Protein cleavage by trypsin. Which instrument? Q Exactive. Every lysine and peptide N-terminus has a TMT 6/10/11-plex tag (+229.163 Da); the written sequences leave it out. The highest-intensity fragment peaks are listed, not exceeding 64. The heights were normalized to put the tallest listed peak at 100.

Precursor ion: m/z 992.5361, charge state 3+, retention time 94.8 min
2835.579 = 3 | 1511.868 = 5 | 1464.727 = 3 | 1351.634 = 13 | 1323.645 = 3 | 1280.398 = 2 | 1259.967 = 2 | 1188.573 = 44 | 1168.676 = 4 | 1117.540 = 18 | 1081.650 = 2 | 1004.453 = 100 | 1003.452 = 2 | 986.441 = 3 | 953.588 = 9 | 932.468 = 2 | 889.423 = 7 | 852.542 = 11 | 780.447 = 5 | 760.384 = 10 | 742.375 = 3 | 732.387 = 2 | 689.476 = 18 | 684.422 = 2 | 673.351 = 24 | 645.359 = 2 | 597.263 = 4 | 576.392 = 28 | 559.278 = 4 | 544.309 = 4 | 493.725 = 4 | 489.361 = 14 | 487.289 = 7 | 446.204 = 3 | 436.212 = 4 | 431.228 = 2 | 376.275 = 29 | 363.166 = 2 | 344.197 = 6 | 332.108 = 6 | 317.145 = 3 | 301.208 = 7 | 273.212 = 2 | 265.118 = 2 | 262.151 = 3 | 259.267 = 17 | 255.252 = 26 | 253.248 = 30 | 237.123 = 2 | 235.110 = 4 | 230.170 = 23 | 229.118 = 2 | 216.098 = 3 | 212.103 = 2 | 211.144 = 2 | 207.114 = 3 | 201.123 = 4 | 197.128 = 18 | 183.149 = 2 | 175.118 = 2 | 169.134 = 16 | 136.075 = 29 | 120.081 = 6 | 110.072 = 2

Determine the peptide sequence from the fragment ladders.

The precursor's neutral mass is 2974.586 Da, given m/z 992.5361 and charge 3+.

y-ion ladder, read starting at the C-terminus, from H2O plus a proton (19.018):
y1 376.275: +357.257 = K(+229.16)
y2 489.361: +113.086 = L/I
y3 576.392: +87.031 = S
y4 689.476: +113.084 = L/I
y5 852.542: +163.066 = Y
y6 953.588: +101.046 = T
y7 1081.650: +128.062 = Q
y8 1168.676: +87.026 = S
y(n) 1511.868: +343.192 = residues not identified by this step
Delta (MH+ - last y): 1463.73 = residues not identified by this step

In the b series, reading runs from the N-terminus and begins at a proton (1.007):
b1 301.208: +300.201 = A with the terminal +229.16
b2 487.289: +186.081 = W
b3 544.309: +57.020 = G
b4 673.351: +129.042 = E
b5 760.384: +87.033 = S
b6 889.423: +129.039 = E
b7 1004.453: +115.030 = D
b8 1117.540: +113.087 = L/I
b9 1188.573: +71.033 = A
b10 1351.634: +163.061 = Y
b11 1464.727: +113.093 = L/I

Combined: AWGESEDLAYL{343.192}SQTYLSLK. These steps give only the mass of each gap. Each L may be isoleucine.

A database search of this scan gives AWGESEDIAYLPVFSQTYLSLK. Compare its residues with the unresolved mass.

PVF accounts for the 343.192 gap (calc. 343.190).
Peptide mass: 2974.573 Da (calculated).

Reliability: confident, 99%
Assignments: 120.081 immonium F, 136.075 immonium Y, 169.134 int PV-28, 183.149 int LP-28, 197.128 int PV, 201.123 int LS, 207.114 int AY-28, 211.144 int LP, 216.098 int SQ, 229.118 int DI, 230.170 tag ion, 235.110 int AY, 237.123 int TY-28, 265.118 int TY, 273.212 a1, 301.208 b1, 317.145 int SQT, 332.108 int SED, 344.197 int PVF, 363.166 int FSQ, 376.275 y1, 431.228 int PVFS, 487.289 b2, 489.361 y2, 544.309 b3, 576.392 y3, 645.359 a4, 673.351 b4, 689.476 y4, 732.387 a5, 742.375 b5-18, 760.384 b5, 852.542 y5, 889.423 b6, 953.588 y6, 986.441 b7-18, 1004.453 b7, 1081.650 y7, 1117.540 b8, 1168.676 y8, 1188.573 b9, 1323.645 a10, 1351.634 b10, 1464.727 b11, 1511.868 y11